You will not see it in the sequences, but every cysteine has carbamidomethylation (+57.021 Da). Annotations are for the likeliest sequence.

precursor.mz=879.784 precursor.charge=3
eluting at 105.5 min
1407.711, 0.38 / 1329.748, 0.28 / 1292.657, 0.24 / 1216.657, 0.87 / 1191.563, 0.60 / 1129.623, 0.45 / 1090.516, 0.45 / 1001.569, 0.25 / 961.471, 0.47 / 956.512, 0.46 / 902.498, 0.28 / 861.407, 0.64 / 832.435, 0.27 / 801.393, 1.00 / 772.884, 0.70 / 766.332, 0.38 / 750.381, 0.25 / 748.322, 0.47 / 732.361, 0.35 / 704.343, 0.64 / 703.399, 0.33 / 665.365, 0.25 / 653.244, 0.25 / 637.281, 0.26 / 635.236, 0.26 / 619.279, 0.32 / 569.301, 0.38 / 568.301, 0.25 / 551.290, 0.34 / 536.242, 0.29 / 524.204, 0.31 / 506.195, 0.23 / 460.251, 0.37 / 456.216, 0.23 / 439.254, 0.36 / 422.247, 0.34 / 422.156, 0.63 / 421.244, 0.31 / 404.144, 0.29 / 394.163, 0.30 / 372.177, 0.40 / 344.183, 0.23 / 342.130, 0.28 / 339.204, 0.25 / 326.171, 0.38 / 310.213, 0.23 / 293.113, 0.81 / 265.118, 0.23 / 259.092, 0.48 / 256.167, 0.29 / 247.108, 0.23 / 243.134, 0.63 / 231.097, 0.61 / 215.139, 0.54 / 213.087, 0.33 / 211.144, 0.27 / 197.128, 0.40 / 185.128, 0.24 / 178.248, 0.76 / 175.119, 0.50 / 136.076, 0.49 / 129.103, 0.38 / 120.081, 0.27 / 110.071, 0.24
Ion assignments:
1191.563: y9
175.119: y1
961.471: y7
1090.516: y8
703.399: y5
832.435: y6
Top hit: [Gln->pyro-Glu]-QALEAEKPLLEAGLTEEEWQTLR [probable, 90%]
Modifications: cyclisation to pyroglutamate on the N-terminus | Monoisotopic mass: 2636.3334 Da | Matched intensity: 10% | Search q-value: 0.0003

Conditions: The sample was obtained from Moorella thermoacetica ATCC 39073. Experimental condition: strain: ATCC 39073. Proteins were cut into peptides with trypsin. Mass spectrometer Orbitrap Fusion Lumos, fragmentation HCD.